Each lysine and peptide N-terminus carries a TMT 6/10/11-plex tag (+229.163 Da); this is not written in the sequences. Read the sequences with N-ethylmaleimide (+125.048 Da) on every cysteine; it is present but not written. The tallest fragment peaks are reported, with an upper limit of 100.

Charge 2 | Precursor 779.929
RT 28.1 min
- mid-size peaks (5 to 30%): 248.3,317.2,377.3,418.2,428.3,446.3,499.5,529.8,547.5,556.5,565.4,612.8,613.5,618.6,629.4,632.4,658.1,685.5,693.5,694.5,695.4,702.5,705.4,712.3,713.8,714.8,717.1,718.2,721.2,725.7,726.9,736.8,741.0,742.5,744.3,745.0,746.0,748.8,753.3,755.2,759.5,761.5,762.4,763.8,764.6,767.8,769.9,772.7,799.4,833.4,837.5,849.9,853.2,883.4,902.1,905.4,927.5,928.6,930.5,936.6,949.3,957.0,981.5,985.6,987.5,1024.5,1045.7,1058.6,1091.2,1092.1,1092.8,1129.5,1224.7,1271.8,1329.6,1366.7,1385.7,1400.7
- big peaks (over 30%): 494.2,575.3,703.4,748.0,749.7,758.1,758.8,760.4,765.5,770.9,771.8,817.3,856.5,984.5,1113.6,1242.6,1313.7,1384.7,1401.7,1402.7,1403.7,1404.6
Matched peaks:
629.4,y7
742.5,y8
799.4,y9
856.5,y10
927.5,y11
984.5,y12
1113.6,y13
1242.6,y14
446.3,b2
575.3,b3
632.4,b4
703.4,b5
760.4,b6
817.3,b7
930.5,b8
987.5,b9
1058.6,b10
1129.5,b11
1313.7,b13
1384.7,b14
428.3,b2-H2O
1366.7,b14-H2O
418.2,a2
317.2,y3 or b1
1224.7,b12-H2O or y14-H2O
770.9,prec-H2O^2
761.5,b6 M+1
928.6,y11 M+1
985.6,y12 M+1
1385.7,b14 M+1
Best match: SEEGAGGLGAALAAR
Confidence: 0.99
Modified residues: only the fixed ones
Chemical formula: C62[13C]4H112N19[15N]O23
Monoisotopic mass: 1557.8314 Da
Matched intensity: 41%
Residues whose order the peaks leave open: L12-A13

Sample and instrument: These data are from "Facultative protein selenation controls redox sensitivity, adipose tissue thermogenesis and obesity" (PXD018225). Sample species: Mus musculus. The peptides result from digestion with trypsin. Instrument and fragmentation method: LTQ Orbitrap Velos, CID. Fragment m/z values are accurate only to about 0.5.